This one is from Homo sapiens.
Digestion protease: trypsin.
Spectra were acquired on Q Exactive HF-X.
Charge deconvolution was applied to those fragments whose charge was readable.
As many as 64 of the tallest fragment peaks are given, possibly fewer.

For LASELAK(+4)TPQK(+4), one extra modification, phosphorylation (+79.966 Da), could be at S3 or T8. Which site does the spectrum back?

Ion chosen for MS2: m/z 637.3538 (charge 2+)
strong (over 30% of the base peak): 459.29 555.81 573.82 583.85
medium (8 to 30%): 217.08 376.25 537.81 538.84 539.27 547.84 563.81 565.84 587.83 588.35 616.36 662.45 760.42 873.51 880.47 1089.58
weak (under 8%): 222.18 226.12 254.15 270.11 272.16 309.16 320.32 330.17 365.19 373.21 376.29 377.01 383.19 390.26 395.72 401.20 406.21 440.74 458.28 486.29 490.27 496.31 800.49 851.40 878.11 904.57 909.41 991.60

It sits on T8: LASELAK(+4)T(ph)PQK(+4). T8, not S3, is consistent with b4 at 401.20, y6 at 760.42 and y7 at 873.51.

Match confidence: 99%
Peak identities: 376.25 (y3); 760.42 (y6); 873.51 (y7); 1089.58 (y9); 272.16 (b3); 401.20 (b4); 459.29 (y4-H3PO4); 662.45 (y6-H3PO4); 904.57 (y8-H3PO4); 991.60 (y9-H3PO4); 496.31 (y9-H3PO4++); 254.15 (b3-H2O); 383.19 (b4-H2O); 800.49 (b8-H3PO4); 373.21 (a4); 330.17 (internal-SEL)